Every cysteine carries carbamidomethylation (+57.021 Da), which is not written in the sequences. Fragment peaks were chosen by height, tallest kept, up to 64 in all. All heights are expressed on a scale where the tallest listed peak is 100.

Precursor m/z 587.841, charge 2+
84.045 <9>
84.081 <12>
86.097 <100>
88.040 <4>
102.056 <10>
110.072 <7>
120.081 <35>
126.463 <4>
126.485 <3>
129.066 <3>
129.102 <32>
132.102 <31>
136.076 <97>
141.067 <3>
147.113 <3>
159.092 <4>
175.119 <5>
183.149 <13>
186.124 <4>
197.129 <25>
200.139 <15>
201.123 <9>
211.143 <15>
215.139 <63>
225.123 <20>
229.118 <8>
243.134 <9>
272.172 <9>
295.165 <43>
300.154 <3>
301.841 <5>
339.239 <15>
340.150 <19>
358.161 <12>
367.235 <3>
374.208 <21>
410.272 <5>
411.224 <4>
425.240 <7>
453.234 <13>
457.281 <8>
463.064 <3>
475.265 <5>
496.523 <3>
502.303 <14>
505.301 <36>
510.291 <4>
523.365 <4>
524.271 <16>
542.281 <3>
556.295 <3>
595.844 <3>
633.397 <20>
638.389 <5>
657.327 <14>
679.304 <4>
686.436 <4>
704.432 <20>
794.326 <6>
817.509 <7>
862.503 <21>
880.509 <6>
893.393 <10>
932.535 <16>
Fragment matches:
132.102 → y1 +L
295.165 → y2 +Y
505.301 → y4 +PI
633.397 → y5 +K
704.432 → y6 +A
817.509 → y7 +L
932.535 → y8 +D
243.134 → b2 +EL
358.161 → b3 +D
542.281 → b5 +LA
880.509 → b8 +KPI
225.123 → b2-H2O
340.150 → b3-H2O
453.234 → b4-H2O
524.271 → b5-H2O
862.503 → b8-H2O
102.056 → a1
215.139 → a2
183.149 → internal PI-CO
200.139 → internal AK
201.123 → internal LD-CO
211.143 → internal PI
229.118 → internal LD
300.154 → internal DLA
339.239 → internal KPI
374.208 → internal PIY
410.272 → internal LAKP
502.303 → internal KPIY
84.045 → immonium E-H2O
84.081 → immonium K-NH3
86.097 → immonium L/I
88.040 → immonium D
136.076 → immonium Y
Interpretation: ELDLAKPIYL
Chance of being right: 99%
Close rivals: none close
Modified residues: none | Calculated monoisotopic mass: 1173.6645 Da | Source protein: S-adenosylmethionine synthase (SMACR_04316, A0A8S8ZY57) | Position in protein: 362-371 | Taxon: Sordaria macrospora | Measured neutral mass: 1173.667 Da | Specificity: one end was not made by the enzyme | Residues the ladder does not order: E1-L2, P7-I8

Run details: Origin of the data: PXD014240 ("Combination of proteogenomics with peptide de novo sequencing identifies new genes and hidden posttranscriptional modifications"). Sample species: Sordaria macrospora. Recorded for this sample: strain: R19027 (wild type); genotype: wild type; genome: PRJNA391581; material: mycelium; time: 7 days; medium: BMM liquid medium; method: trypsin digestion, pH 8. Proteins were cut into peptides with trypsin.